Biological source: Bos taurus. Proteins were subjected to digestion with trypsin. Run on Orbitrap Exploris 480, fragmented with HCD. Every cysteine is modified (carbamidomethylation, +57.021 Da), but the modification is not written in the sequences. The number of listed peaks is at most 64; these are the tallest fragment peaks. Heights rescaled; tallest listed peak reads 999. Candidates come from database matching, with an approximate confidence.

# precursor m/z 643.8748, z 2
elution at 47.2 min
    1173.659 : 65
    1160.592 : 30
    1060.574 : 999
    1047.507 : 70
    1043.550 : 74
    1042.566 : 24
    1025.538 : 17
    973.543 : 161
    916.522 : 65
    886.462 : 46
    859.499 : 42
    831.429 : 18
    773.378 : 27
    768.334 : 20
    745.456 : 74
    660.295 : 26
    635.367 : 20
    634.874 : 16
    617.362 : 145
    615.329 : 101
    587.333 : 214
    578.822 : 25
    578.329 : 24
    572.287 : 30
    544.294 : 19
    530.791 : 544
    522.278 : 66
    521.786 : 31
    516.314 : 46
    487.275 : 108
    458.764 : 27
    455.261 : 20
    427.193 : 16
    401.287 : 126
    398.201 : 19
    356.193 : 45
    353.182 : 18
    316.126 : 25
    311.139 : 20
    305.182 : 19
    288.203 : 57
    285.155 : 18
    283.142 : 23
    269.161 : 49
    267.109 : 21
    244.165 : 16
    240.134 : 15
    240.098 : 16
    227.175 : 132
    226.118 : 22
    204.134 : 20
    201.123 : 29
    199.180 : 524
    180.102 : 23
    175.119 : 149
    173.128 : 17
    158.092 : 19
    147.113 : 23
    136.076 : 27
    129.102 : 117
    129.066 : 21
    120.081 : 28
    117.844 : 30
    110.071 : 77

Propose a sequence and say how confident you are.
1) IISGGNKTDILR (99%)

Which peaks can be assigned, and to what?
- 175.119: y1
- 288.203: y2
- 401.287: y3
- 516.314: y4
- 617.362: y5
- 745.456: y6
- 859.499: y7
- 916.522: y8
- 458.764: y8²⁺
- 973.543: y9
- 487.275: y9²⁺
- 1060.574: y10
- 530.791: y10²⁺
- 1173.659: y11
- 587.333: y11²⁺
- 227.175: b2
- 886.462: b9
- 158.092: y1-NH3
- 1042.566: y10-H2O
- 1043.550: y10-NH3
- 521.786: y10-H2O²⁺
- 522.278: y10-NH3²⁺
- 578.329: y11-H2O²⁺
- 578.822: y11-NH3²⁺
- 199.180: a2
- 634.874: precursor-H2O²⁺
- 635.367: precursor-NH3²⁺
- 173.128: internal IS-CO
- 201.123: internal IS
- 316.126: internal SGGN